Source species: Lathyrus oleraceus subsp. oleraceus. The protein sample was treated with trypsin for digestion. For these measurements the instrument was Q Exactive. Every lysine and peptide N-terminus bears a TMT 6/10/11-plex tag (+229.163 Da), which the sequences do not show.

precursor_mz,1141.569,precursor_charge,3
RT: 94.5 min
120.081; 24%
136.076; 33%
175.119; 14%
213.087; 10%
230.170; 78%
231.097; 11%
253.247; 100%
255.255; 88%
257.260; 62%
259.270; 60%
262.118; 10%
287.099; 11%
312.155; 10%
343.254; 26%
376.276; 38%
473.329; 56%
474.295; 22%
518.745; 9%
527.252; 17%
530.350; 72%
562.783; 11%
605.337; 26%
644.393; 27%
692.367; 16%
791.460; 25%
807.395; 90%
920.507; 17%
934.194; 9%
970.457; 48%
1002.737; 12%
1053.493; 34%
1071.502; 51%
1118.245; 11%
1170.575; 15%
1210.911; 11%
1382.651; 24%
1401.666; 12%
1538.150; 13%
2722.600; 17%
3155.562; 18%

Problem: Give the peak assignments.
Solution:
* 376.276 = y(1)
* 473.329 = y(2)
* 530.350 = y(3)
* 644.393 = y(4)
* 791.460 = y(5)
* 920.507 = y(6)
* 343.254 = b(1)
* 474.295 = b(2)
* 605.337 = b(3)
* 692.367 = b(4)
* 807.395 = b(5)
* 970.457 = b(6)
* 1071.502 = b(7)
* 1170.575 = b(8)
* 1053.493 = b(7)-H2O
* 1382.651 = b(10)-H2O
* 213.087 = int(ET-H2O)
* 231.097 = int(ET)
* 262.118 = int(FN)
* 287.099 = int(NDG)
* 120.081 = immonium F
* 136.076 = immonium Y
* 230.170 = whole tag

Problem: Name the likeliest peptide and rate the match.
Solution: LMMSDYTVETINDGLTEFNVEFNGPK
Assignment confidence: confident

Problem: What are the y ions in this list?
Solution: y1, y2, y3, y4, y5 and y6.

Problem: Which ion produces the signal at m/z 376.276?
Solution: The peak at m/z 376.276 is y(1): the last residue (K), charge 1+.

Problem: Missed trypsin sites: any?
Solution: Missed sites: 0.

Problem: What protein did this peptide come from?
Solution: E2 ubiquitin-conjugating enzyme (KIW84_041803, A0A9D5ASJ4, Pisum sativum), residues 15 to 40.